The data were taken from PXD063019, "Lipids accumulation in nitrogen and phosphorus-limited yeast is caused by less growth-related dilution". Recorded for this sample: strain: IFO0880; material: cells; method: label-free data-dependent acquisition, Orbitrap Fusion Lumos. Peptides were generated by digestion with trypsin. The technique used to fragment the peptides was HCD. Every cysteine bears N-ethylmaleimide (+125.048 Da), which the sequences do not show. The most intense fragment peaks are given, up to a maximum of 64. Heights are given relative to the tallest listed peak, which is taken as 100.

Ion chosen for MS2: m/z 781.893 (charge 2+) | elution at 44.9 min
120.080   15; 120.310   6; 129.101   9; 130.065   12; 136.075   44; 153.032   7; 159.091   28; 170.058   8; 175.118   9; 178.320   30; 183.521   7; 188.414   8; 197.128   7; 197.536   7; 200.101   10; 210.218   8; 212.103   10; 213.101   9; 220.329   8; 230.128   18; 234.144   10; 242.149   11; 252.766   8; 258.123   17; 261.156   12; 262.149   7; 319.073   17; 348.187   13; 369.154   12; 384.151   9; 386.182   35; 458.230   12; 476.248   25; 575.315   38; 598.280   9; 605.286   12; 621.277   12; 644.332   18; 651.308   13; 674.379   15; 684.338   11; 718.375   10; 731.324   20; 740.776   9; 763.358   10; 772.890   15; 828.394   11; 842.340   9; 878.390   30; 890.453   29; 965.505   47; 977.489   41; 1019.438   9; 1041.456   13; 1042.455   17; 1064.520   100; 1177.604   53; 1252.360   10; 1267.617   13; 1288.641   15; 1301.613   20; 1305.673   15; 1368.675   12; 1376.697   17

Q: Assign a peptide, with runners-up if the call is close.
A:
- WAQLSSSEVVQNSK - 99%

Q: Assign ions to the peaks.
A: y10 1064.520; y11 1177.604; y9 977.489; y5 575.315; b3 386.182; y8 890.453; immonium W 159.091; y4 476.248; a2 230.128; y12-H2O^2+ 644.332; b2 258.123; y13 1376.697; y12-NH3 1288.641; y12 1305.673; y6 674.379; precursor-H2O^2+ 772.890; y3 348.187; y4-H2O 458.230; b3-NH3 369.154; int. QL 242.149; int. AQ 200.101; y2 234.144; y1-H2O 129.101

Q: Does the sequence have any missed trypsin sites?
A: None present.

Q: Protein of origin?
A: Uncharacterized protein (AAT19DRAFT_9445, A0A2T0A272, Rhodotorula toruloides), residues 530 to 543; the same sequence is also encoded elsewhere (other genes: 3).